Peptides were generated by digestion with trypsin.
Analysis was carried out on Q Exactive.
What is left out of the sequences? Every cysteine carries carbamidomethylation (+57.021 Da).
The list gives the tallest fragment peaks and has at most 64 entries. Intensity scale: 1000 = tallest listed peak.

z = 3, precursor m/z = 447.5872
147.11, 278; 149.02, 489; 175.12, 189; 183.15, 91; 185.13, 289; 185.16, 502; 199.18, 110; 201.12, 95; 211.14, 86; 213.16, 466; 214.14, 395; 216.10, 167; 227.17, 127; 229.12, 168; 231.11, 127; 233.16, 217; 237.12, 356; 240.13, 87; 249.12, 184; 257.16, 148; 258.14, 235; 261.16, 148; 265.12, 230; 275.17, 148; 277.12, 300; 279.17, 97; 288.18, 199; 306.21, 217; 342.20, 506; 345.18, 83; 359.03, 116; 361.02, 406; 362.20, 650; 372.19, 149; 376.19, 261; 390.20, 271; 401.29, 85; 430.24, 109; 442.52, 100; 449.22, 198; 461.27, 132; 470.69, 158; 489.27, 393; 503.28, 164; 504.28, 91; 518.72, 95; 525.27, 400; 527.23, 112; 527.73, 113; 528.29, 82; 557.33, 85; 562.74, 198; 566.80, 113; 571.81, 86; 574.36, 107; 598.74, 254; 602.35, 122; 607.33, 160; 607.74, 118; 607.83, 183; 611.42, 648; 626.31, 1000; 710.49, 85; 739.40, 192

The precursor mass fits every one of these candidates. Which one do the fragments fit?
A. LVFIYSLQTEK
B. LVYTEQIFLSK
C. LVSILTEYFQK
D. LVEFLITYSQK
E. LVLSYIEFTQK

D
How many b and y ions does each candidate match? 2 for A, 2 for B, 3 for C, 10 for D and 3 for E.

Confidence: 0.99
Explained peaks: 147.11 -> y1, 185.16 -> a2, 213.16 -> b2, 257.16 -> y2-H2O, 258.14 -> y2-NH3, 275.17 -> y2, 342.20 -> b3, 345.18 -> y3-NH3, 362.20 -> y3, 372.19 -> internal-EFL-H2O, 376.19 -> internal-VEF, 390.20 -> internal-EFL, 461.27 -> a4, 489.27 -> b4, 503.28 -> internal-EFLI, 525.27 -> y4, 574.36 -> a5, 602.35 -> b5, 626.31 -> y5, 739.40 -> y6